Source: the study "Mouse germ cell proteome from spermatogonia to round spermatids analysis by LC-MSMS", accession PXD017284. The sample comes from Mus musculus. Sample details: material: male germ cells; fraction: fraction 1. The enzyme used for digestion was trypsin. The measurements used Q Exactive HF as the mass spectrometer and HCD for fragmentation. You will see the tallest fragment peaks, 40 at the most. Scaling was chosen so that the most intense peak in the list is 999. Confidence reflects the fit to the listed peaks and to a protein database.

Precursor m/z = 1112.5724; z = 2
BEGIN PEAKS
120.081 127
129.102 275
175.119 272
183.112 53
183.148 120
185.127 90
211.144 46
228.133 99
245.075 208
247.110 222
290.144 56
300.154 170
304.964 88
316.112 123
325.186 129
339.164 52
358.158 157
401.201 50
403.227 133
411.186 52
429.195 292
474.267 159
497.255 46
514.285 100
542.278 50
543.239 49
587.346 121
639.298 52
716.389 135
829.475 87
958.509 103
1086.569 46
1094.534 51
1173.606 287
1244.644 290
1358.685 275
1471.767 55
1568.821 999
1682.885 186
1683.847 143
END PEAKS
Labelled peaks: 175.119 = y1 | 290.144 = y2 | 403.227 = y3 | 474.267 = y4 | 587.346 = y5 | 716.389 = y6 | 829.475 = y7 | 958.509 = y8 | 1086.569 = y9 | 1173.606 = y10 | 1244.644 = y11 | 1358.685 = y12 | 1471.767 = y13 | 1568.821 = y14 | 185.127 = b2 | 300.154 = b3 | 429.195 = b4 | 542.278 = b5 | 411.186 = b4-H2O | 639.298 = b6-NH3 | 401.201 = a4 | 514.285 = a5 | 183.148 = int. PL-CO | 211.144 = int. PL | 228.133 = int. LN | 245.075 = int. DE | 316.112 = int. ADE | 325.186 = int. LNP | 358.158 = int. DEL
Proposed peptide: LADELNPLNASQEIELALDR (almost certain)
Bond coverage: 18 of 19
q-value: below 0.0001
Protein match: Integrator complex subunit 15 (Ints15, Q8BGA7)
Location: 331-350
Organism: Mus musculus
Order taken from the database: L1-A2